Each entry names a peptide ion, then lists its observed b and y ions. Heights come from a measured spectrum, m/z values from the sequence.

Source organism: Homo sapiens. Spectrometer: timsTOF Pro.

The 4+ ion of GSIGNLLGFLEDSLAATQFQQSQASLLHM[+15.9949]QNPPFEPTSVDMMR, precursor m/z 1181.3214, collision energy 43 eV
542.293	32	b6
552.227	50	y4
655.377	29	b7
703.826	100	y12^2
760.847	61	y13^2
859.467	39	b9
936.428	29	y8
972.551	46	b10
1065.470	43	y9
1080.008	31	y18^2
1123.524	37	y19^2
1159.042	33	y20^2
1212.539	42	y10
1223.072	6	y21^2
1266.588	50	y22^2
1394.646	81	y24^2
1406.644	17	y12
1464.249	42	b28^2

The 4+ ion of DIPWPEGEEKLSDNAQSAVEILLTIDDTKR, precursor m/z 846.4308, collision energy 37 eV
481.269	65	y8^2
634.315	71	y5
708.409	49	y12^2
743.927	53	y13^2
747.400	42	y6
787.443	40	y14^2
848.447	100	y7
961.531	29	y8
1045.042	35	y19^2
1053.452	74	b9
1165.632	63	y21^2
1187.699	25	y10
1436.233	69	y26^2

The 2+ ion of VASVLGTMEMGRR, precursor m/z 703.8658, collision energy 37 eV
258.145	100	b3
470.297	75	b5
519.282	71	y4
648.325	94	y5
779.365	38	y6
880.413	40	y7
937.434	81	y8
1236.619	39	y11

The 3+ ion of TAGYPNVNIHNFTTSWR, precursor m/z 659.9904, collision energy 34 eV
361.198	50	y2
448.230	18	y3
490.230	53	b5
549.278	41	y4
591.289	69	b11^2
638.315	38	y10^2
650.326	25	y5
687.849	38	y11^2
744.871	47	y12^2
793.397	100	y13^2
797.394	20	y6
817.384	5	b8
874.929	41	y14^2
903.440	60	y15^2
911.437	30	y7
938.958	38	y16^2
1048.496	34	y8
1161.580	24	y9
1275.623	26	y10

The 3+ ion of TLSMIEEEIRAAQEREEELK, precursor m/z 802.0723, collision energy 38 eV
518.282	42	y4
546.296	36	b5
800.918	50	y13^2
801.396	17	b14^2
803.426	100	y6
929.961	44	y15^2
932.468	54	y7
986.503	59	y16^2
1052.023	45	y17^2
1073.010	51	b18^2
1095.539	44	y18^2
1131.564	42	y9
1152.081	22	y19^2

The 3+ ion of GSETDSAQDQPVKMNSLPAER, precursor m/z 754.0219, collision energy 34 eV
375.151	23	b4
375.199	25	y3
472.251	14	y4
490.178	27	b5
577.210	18	b6
585.336	15	y5
621.337	34	y11^2
648.247	13	b7
672.367	23	y6
685.366	39	y12^2
742.880	29	y13^2
786.410	14	y7
806.909	25	y14^2
842.428	18	y15^2
885.944	100	y16^2
891.333	24	b9
917.451	18	y8
943.433	25	b18^2
943.457	37	y17^2
993.981	20	y18^2
1045.546	13	y9
1058.502	19	y19^2
1144.614	10	y10
1343.607	2	b13

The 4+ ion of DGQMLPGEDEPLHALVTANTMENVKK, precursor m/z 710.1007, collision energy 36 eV
301.114	73	b3
432.155	86	b4
482.250	100	y8^2
488.319	71	y4
517.769	56	y9^2
545.239	21	b5
617.362	58	y5
642.292	69	b6
748.402	65	y6
778.417	85	y14^2
849.450	36	y7
883.485	94	y16^2
948.006	79	y17^2
963.493	68	y8
1034.530	92	y9
1070.041	46	y19^2
1098.552	64	y20^2
1135.578	60	y10
1147.078	70	y21^2
1234.646	39	y11

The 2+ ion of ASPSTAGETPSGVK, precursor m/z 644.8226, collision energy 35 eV
303.203	85	y3
444.209	89	b5
487.287	100	y5
572.267	67	b7
588.335	59	y6
774.399	78	y8
845.436	60	y9
946.484	58	y10
1033.516	10	y11
1043.464	91	b12